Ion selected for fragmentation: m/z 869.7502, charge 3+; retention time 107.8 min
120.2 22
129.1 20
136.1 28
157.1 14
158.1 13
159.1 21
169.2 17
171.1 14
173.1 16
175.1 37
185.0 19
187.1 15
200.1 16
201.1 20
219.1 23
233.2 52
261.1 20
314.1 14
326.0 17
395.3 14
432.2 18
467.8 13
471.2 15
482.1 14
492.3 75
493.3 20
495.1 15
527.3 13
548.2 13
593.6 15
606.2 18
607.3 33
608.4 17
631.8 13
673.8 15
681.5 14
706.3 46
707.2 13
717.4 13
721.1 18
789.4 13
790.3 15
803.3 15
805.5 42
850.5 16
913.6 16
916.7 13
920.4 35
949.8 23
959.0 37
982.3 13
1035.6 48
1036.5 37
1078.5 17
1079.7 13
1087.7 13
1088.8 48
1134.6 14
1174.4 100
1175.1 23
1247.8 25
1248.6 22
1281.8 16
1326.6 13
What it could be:
1. IFGDGSDTRDYVFVDDVVDAFVR - 0.99
Mods: none
Elemental formula: C117H171N29O39
Calculated mass: 2606.2289 Da
Error: -0.0 ppm
Bond coverage: 12 of 22
Observed mass: 2606.229 Da
Marked peaks:
1174.4: y21^2
492.3: y4
233.2: a2
1035.6: y9
706.3: y6
805.5: y7
175.1: y1
959.0: y16^2
1036.5: y9 13C
920.4: y8
607.3: y5
136.1: imm Y
1247.8: y22^2
120.2: imm F
261.1: b2
493.3: y4 13C
608.4: y5 13C
1281.8: y11
1134.6: y10
157.1: y1-H2O
1326.6: b12
707.2: y6 13C

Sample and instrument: The sample derives from Mycolicibacterium smegmatis. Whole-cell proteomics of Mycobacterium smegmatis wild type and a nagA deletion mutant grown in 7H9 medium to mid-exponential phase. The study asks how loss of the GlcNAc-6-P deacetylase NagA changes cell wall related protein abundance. Recorded for this sample: material: whole cells; medium: Middlebrook 7H9; time: mid-exponential phase (OD600 0.8); genotype: nagA deletion mutant. The digestion used trypsin. Mass spectrometer: Orbitrap Fusion. Fragments were measured at unit resolution, so match them within 0.5 m/z.